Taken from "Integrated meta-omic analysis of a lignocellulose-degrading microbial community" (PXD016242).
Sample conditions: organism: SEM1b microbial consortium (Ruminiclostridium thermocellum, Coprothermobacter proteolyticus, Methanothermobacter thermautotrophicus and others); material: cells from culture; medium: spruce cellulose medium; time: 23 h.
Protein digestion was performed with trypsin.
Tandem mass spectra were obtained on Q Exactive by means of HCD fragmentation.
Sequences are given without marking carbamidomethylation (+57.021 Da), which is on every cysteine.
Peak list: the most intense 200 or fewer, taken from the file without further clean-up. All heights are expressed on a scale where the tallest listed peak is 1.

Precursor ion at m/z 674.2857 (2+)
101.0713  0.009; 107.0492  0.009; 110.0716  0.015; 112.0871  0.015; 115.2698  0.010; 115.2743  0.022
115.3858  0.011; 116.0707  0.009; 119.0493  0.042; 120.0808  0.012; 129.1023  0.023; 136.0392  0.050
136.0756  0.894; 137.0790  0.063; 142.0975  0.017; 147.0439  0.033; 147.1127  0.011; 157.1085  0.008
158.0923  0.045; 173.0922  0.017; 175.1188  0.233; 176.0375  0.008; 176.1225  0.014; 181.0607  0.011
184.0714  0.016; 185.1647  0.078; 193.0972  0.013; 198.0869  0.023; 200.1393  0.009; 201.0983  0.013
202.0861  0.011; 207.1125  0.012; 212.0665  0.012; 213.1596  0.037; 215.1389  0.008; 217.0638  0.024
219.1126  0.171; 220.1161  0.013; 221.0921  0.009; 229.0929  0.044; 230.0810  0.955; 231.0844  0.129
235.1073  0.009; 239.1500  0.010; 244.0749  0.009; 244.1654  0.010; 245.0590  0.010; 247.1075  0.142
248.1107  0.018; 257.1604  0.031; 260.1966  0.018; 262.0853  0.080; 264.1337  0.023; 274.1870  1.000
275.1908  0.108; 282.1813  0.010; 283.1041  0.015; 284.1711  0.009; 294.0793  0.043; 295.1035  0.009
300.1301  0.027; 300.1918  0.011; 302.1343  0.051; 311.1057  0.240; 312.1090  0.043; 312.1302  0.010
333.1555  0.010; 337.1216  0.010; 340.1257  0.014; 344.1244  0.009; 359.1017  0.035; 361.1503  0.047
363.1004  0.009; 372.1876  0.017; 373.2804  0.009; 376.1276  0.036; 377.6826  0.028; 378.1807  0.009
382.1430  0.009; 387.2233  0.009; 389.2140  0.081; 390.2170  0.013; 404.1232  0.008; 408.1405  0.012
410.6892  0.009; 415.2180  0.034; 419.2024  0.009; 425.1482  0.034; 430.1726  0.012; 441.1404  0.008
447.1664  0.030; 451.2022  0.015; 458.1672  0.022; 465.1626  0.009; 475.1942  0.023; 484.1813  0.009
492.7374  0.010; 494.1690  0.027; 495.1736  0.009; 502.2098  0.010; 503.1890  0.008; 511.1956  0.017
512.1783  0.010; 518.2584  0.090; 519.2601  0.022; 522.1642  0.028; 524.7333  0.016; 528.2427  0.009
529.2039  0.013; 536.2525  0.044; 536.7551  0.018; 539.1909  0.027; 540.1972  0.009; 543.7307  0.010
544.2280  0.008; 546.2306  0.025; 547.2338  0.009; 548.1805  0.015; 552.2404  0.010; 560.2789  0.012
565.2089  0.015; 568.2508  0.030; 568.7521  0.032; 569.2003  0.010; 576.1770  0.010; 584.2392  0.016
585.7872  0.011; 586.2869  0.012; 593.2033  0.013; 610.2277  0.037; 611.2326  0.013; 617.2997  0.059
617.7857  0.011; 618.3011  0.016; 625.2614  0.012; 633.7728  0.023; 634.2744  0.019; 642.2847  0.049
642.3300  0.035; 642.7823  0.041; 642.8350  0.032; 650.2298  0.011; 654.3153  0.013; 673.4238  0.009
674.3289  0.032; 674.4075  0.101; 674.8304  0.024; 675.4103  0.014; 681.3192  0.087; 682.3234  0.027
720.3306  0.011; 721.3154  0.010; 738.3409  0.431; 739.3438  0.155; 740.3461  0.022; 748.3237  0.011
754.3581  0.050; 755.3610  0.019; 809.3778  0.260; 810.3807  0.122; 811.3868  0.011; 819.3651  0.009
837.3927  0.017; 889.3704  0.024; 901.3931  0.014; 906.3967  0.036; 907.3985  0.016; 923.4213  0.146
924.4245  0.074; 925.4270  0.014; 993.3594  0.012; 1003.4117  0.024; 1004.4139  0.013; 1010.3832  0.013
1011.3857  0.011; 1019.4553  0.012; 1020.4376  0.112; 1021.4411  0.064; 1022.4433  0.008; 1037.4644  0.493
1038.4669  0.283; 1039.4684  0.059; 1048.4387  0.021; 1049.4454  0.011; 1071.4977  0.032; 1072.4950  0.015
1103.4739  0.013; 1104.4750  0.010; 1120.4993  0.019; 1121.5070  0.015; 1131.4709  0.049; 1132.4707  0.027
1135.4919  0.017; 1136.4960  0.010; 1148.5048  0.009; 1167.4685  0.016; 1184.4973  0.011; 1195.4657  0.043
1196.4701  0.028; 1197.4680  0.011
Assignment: YM[Oxidation]NNAGYEDVR (confidence 99%)
Formula: C56H82N16O21S | Monoisotopic mass: 1346.5561 Da | Precursor error: +0.5 ppm | Matched intensity: 64% | Backbone bonds with an ion: 10 of 10 | Species: Acetivibrio thermocellus
Explained peaks: 112.0871 (immonium R-NH3), 136.0756 (immonium Y), 137.0790 (immonium Y+i), 157.1085 (y1-H2O), 158.0923 (y1-NH3), 175.1188 (y1), 176.1225 (y1+i), 193.0972 (internal GY-CO), 201.0983 (internal NN-CO), 221.0921 (internal GY), 229.0929 (internal NN), 247.1075 (b2-CH4SO), 248.1107 (b2-CH4SO+i), 257.1604 (y2-NH3), 262.0853 (internal M[Oxidation]N), 274.1870 (y2), 275.1908 (y2+i), 300.1301 (internal NNA), 311.1057 (b2), 312.1090 (b2+i), 361.1503 (b3-CH4SO), 372.1876 (y3-NH3), 376.1276 (internal M[Oxidation]NN), 389.2140 (y3), 390.2170 (y3+i), 408.1405 (internal YED), 425.1482 (b3), 447.1664 (internal M[Oxidation]NNA), 465.1626 (internal GYED), 475.1942 (b4-CH4SO), 511.1956 (a4), 518.2584 (y4), 519.2601 (y4+i), 522.1642 (b4-NH3), 539.1909 (b4), 540.1972 (b4+i), 546.2306 (b5-CH4SO), 547.2338 (b5-CH4SO+i), 584.2392 (y10-NH3^2), 593.2033 (b5-NH3), 610.2277 (b5), 611.2326 (b5+i), 642.2847 (prec-CH4SO^2), 642.7823 (prec-CH4SO^2+i), 650.2298 (b6-NH3), 681.3192 (y5), 682.3234 (y5+i), 720.3306 (y6-H2O), 721.3154 (y6-NH3), 738.3409 (y6), 739.3438 (y6+i), 740.3461 (y6+2i), 809.3778 (y7), 810.3807 (y7+i), 811.3868 (y7+2i), 906.3967 (y8-NH3), 907.3985 (y8-NH3+i), 923.4213 (y8), 924.4245 (y8+i), 925.4270 (y8+2i), 1010.3832 (b9-CH4SO), 1011.3857 (b9-CH4SO+i), 1019.4553 (y9-H2O), 1020.4376 (y9-NH3), 1021.4411 (y9-NH3+i), 1022.4433 (y9-NH3+2i), 1037.4644 (y9), 1038.4669 (y9+i), 1039.4684 (y9+2i), 1120.4993 (y10-CH4SO), 1121.5070 (y10-CH4SO+i), 1167.4685 (y10-NH3), 1184.4973 (y10)
Likely interfering peptide: IVSFM[Oxidation]HGGAQER (2+, m/z 674.33): 213.1596 (b2), 300.1918 (b3), 560.2789 (y5), 617.2997 (y6), 754.3581 (y7), 901.3931 (y8), 1135.4919 (y10)